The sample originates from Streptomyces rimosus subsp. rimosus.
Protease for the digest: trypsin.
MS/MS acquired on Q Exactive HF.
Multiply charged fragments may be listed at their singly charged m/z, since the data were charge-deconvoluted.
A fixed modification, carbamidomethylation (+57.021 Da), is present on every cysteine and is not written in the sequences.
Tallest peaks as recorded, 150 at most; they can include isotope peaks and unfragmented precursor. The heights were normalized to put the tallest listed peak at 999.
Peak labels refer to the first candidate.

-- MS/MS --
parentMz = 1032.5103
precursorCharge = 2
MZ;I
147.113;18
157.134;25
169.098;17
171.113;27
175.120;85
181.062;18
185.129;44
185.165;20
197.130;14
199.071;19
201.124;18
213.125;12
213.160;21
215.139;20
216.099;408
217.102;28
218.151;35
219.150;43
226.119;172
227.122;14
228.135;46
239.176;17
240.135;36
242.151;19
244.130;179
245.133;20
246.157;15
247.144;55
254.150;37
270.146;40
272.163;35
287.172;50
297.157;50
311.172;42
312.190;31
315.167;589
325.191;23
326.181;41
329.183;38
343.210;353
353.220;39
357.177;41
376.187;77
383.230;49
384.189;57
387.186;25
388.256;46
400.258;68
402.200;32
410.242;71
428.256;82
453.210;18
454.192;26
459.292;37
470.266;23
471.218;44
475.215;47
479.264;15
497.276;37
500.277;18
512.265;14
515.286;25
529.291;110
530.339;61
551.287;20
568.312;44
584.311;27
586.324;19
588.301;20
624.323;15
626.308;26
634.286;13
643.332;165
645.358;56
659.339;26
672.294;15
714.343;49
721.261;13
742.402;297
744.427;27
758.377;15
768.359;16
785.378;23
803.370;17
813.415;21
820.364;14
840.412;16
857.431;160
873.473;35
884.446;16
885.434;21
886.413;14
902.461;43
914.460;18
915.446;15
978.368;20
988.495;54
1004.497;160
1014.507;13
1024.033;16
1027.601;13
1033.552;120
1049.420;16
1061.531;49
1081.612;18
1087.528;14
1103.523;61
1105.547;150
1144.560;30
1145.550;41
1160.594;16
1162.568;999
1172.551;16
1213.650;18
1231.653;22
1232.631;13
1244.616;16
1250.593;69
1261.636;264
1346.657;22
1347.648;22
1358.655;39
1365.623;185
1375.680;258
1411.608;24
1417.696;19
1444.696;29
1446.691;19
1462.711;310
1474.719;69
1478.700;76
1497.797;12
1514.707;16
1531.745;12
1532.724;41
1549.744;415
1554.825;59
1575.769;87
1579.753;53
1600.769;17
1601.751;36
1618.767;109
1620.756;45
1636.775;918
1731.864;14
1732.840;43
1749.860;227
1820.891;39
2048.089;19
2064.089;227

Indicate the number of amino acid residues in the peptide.
20 residues.

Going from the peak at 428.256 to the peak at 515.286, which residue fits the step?
The gap comes to 87.030. The residue that fits is serine (S), residue mass 87.032.

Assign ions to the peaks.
{"157.13": "int AL-CO", "169.10": "int PA", "171.11": "int VA", "175.12": "y1", "185.13": "int AL", "201.12": "int LS", "226.12": "b3-H2O", "227.12": "b3-H2O iso1", "244.13": "b3", "245.13": "b3 iso1", "246.16": "y2", "254.15": "int ALS-H2O", "272.16": "int ALS", "287.17": "a4", "297.16": "b4-H2O", "315.17": "b4", "326.18": "y3-NH3", "343.21": "y3", "400.26": "a5", "410.24": "b5-H2O", "428.26": "b5", "497.28": "b6-H2O", "512.27": "y4-NH3", "515.29": "b6", "529.29": "y4", "584.31": "b7-H2O", "626.31": "y5-NH3", "643.33": "y5", "742.40": "y6", "785.38": "b9-H2O", "857.43": "y7", "884.45": "b10-H2O", "885.43": "b10-NH3", "902.46": "b10", "1004.50": "y8", "1087.53": "y9-H2O", "1105.55": "y9", "1144.56": "y10-H2O", "1145.55": "y10-NH3", "1162.57": "y10", "1244.62": "y11-NH3", "1261.64": "y11", "1358.66": "y12-NH3", "1375.68": "y12", "1444.70": "y13-H2O", "1462.71": "y13", "1531.75": "y14-H2O", "1532.72": "y14-NH3", "1549.74": "y14", "1618.77": "y15-H2O", "1636.78": "y15", "1731.86": "y16-H2O", "1732.84": "y16-NH3", "1749.86": "y16", "1820.89": "y17"}

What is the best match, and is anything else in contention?
GSVALSSSNVGTFDVNWPAR, probability 99%